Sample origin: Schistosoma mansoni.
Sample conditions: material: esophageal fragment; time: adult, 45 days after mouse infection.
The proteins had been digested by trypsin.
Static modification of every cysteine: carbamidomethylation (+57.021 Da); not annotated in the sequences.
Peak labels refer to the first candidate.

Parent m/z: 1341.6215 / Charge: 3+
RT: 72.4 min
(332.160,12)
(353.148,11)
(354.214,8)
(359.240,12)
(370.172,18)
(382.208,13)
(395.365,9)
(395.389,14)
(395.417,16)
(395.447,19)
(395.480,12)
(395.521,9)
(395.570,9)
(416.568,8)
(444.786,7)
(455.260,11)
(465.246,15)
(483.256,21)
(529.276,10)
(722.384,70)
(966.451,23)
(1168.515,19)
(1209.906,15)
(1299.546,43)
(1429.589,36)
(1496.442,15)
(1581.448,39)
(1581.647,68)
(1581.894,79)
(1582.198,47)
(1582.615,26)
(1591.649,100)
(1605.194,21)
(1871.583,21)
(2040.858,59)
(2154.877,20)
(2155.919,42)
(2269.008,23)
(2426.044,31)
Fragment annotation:
359.24 y_3
722.38 y_6
966.45 y_8
1168.52 y_10
1299.55 y_11
1591.65 y_13
2040.86 y_17
2155.92 y_18
2269.01 y_19
370.17 b_4
483.26 b_5
353.15 b_4-17
465.25 b_5-18
455.26 a_5
332.16 int(PYA)
382.21 int(PGNL)
529.28 int(PGNLF)
Top hit: TPGNLFSVGSGSPYAYGVLDTGYKYEMSDEDAYELAR
Match probability: 0.90
Chemical formula: C179H260N42O62S | Monoisotopic mass: 4021.8204 Da | Mass error: +5.5 ppm | Share of listed intensity explained: 49% | From protein: Proteasome subunit beta (A0A5K4F079) | Protein positions: 183-219 | Organism: Schistosoma mansoni | Observed mass: 4021.843 Da | Order not shown by the fragments: T1-N4, F6-V18, T21-K24, Y25-E26, S28-D29, E30-D31, A32-E34, L35-R37